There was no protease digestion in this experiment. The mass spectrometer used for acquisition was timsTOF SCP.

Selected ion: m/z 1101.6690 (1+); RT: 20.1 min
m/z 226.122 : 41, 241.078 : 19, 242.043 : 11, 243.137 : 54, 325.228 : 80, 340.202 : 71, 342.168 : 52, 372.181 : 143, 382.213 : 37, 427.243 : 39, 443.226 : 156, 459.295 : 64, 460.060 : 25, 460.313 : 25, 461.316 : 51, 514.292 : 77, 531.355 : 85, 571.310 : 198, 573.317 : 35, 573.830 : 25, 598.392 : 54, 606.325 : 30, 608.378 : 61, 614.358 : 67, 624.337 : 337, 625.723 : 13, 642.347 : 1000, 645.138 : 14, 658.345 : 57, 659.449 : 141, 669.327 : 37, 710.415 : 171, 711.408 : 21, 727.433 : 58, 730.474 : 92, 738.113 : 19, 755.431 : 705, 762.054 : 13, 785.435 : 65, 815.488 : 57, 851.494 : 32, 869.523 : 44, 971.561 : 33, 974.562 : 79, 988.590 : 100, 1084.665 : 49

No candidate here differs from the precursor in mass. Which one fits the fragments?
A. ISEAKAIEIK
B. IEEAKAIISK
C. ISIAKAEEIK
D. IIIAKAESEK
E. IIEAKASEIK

B, that is, IEEAKAIISK. A count of matched b and y ions gives 1 for A, 11 for B, 1 for C, 1 for D and 2 for E.

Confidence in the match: 99%
Matched peaks: 243.137 -> b2, 372.181 -> b3, 443.226 -> b4, 460.313 -> y4, 531.355 -> y5, 571.310 -> b5, 614.358 -> a6, 624.337 -> b6-H2O, 642.347 -> b6, 659.449 -> y6, 727.433 -> a7, 730.474 -> y7, 755.431 -> b7, 851.494 -> b8-NH3, 971.561 -> y9-NH3, 988.590 -> y9, 1084.665 -> prec-NH3